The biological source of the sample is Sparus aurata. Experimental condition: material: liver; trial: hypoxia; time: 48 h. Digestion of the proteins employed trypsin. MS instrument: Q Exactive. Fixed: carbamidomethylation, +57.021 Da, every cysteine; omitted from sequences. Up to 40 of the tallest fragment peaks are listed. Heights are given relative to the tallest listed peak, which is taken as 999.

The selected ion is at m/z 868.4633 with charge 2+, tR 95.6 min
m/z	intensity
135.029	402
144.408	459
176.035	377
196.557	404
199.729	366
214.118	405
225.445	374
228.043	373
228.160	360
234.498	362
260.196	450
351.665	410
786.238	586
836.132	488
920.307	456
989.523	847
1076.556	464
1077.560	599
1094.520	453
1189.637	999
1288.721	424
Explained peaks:
260.196	y2
989.523	y9
1076.556	y10
1189.637	y11
214.118	b3
1077.560	y10 iso1
What it could be:
1. AAASFVLSNESNTALLK	0.90
Chemical formula: C76H126N20O26 | Calculated monoisotopic mass: 1734.9152 Da | Share of listed intensity explained: 37% | Bond coverage: 5 of 16 | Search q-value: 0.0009 | Taxon: Sparus aurata | Observed mass: 1734.912 Da | Residues whose order the peaks leave open: S4-V6, N9-L15, L16-K17